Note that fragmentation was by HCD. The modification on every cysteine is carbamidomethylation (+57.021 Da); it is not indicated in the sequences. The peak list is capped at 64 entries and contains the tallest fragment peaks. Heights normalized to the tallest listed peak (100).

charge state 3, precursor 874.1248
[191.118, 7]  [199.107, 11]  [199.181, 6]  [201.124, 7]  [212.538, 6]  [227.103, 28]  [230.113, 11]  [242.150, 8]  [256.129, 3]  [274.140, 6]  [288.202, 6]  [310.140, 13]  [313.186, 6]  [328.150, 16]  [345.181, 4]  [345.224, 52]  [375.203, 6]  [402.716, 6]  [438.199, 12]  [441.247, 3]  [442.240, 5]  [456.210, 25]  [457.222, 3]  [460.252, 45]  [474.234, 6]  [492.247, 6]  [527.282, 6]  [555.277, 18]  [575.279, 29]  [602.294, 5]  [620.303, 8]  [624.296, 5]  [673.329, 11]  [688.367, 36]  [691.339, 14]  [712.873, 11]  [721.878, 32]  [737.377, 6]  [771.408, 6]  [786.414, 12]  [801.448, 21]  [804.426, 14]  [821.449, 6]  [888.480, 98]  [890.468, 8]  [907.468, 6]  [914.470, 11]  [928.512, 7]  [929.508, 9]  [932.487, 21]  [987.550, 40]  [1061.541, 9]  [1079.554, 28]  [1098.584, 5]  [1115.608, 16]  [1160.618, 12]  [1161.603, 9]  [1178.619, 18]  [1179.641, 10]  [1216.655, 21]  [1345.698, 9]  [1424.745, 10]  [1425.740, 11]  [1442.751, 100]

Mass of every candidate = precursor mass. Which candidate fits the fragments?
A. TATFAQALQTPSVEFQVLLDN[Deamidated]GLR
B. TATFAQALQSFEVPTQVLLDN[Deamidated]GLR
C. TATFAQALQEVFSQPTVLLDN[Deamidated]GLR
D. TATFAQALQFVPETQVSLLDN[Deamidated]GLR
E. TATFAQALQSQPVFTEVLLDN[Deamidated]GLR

Pick D, TATFAQALQFVPETQVSLLDN[Deamidated]GLR. Totals of matched b and y ions: 12 for A, 12 for B, 13 for C, 22 for D and 12 for E.

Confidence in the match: confident
Interpreted peaks: internal-PE-CO at 199.107, internal-SL at 201.124, internal-PE at 227.103, internal-TQ at 230.113, internal-LQ at 242.150, b3-H2O at 256.129, b3 at 274.140, y2 at 288.202, internal-PET-H2O at 310.140, internal-QAL at 313.186, internal-PET at 328.150, y3 at 345.224, internal-QFV at 375.203, internal-QALQ at 441.247, y4-H2O at 442.240, internal-PETQ at 456.210, y4 at 460.252, b5-H2O at 474.234, b5 at 492.247, internal-PETQV at 555.277, y5 at 575.279, b6-H2O at 602.294, b6 at 620.303, b7-H2O at 673.329, y6 at 688.367, b7 at 691.339, y13-H2O^2+ at 712.873, y13^2+ at 721.878, y14^2+ at 771.408, b8-H2O at 786.414, y7 at 801.448, b8 at 804.426, y8 at 888.480, b9-H2O at 914.470, b9 at 932.487, y9 at 987.550, b10-H2O at 1061.541, b10 at 1079.554, y10-NH3 at 1098.584, y10 at 1115.608, b11-H2O at 1160.618, b11-NH3 at 1161.603, b11 at 1178.619, y11 at 1216.655, y12 at 1345.698, y13-H2O at 1424.745, y13-H2O 13C at 1425.740, y13 at 1442.751